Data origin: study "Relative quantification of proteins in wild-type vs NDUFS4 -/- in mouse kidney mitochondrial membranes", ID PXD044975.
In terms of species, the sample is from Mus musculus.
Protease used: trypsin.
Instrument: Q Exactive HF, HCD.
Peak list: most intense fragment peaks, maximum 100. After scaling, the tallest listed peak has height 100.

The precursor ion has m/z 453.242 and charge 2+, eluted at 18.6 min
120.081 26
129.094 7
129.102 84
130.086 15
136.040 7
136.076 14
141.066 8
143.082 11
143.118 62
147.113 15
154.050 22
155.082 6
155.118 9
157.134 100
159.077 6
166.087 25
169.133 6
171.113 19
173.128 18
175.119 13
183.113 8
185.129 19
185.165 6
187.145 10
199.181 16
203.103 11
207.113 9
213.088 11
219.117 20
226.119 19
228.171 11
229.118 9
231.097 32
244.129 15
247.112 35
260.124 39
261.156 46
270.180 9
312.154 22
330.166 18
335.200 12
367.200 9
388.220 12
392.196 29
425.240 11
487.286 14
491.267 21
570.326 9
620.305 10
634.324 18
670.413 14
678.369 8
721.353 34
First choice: ALTEVMNK - firm
Modifications: none
Formula: C38H68N10O13S
Monoisotopic mass: 904.4688 Da
Intensity explained: 41%
Bond coverage: 6 of 7
Protein: Protein NipSnap homolog 2 (Nipsnap2, O55126)
Protein's organism: Mus musculus
Precursor neutral mass: 904.469 Da
Stretches of unproven order: A1-L2
Labelled peaks: 157.134: a2, 129.102: y1-H2O, 261.156: y2, 721.353: y6, 392.196: y3, 312.154: internal TEV-H2O, 491.267: y4, 185.129: b2, 330.166: internal TEV, 147.113: y1, 130.086: y1-NH3, 244.129: y2-NH3, 620.305: y5